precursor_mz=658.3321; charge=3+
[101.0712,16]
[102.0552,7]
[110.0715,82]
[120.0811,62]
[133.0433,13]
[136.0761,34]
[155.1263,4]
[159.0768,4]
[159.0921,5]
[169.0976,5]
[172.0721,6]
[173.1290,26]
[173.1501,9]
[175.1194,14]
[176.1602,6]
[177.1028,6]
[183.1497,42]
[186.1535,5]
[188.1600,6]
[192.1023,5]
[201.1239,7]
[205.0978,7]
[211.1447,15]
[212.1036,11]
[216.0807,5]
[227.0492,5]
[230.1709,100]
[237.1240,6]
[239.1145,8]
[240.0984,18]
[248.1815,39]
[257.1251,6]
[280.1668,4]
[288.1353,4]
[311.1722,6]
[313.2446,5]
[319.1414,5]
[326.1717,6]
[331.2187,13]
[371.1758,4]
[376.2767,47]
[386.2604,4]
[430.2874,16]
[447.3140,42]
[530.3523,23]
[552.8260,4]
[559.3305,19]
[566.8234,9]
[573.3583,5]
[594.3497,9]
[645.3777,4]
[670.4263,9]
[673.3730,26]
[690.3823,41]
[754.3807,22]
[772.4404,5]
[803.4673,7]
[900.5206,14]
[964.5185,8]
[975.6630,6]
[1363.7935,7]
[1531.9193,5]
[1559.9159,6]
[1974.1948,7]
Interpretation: YTQQGFGNLPIC[+57.0215]M[+15.9949]AK[+229.1629] (good, 85%)
PTMs: carbamidomethylation on C12, oxidation on M13 and a TMT 6/10/11-plex tag on K15; Formula: C84[13C]4H138N21[15N]O25S2; Precursor error: -0.2 ppm; Matched intensity: 48%; Cleavages seen: 5 of 14; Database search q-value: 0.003; Species: Homo sapiens; Order not fixed by the main ion series: Y1-L9, P10-I11
Ions assigned:
101.0712	imm(Q)
120.0811	imm(F)
133.0433	imm(C(cam))
136.0761	imm(Y)
230.1709	whole tag
237.1240	a2
319.1414	FGN internal
371.1758	PIC[+57.0215] internal
376.2767	y1
430.2874	y2-NH3
447.3140	y2
530.3523	y3-CH4SO
594.3497	y3
690.3823	y4-CH4SO
754.3807	y4
803.4673	y5-CH4SO
900.5206	y6-CH4SO
964.5185	y6

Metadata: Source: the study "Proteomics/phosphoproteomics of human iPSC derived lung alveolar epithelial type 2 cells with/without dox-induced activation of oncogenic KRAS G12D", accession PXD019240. This sample is of Homo sapiens origin. The sample: strain: iPSC line with NKX2-1 GFP and SFTPC tdTomato reporters; material: iPSC-derived alveolar epithelial type 2 cells; genotype: doxycycline-inducible KRAS G12D in AAVS1; extract: whole proteome; tmt mix: doxycycline vs vehicle. Peptides were generated by digestion with trypsin. Mass spectrometer used: Q Exactive HF-X. These are deconvoluted peaks, so an ion of higher charge, the precursor included, can appear at its 1+ m/z.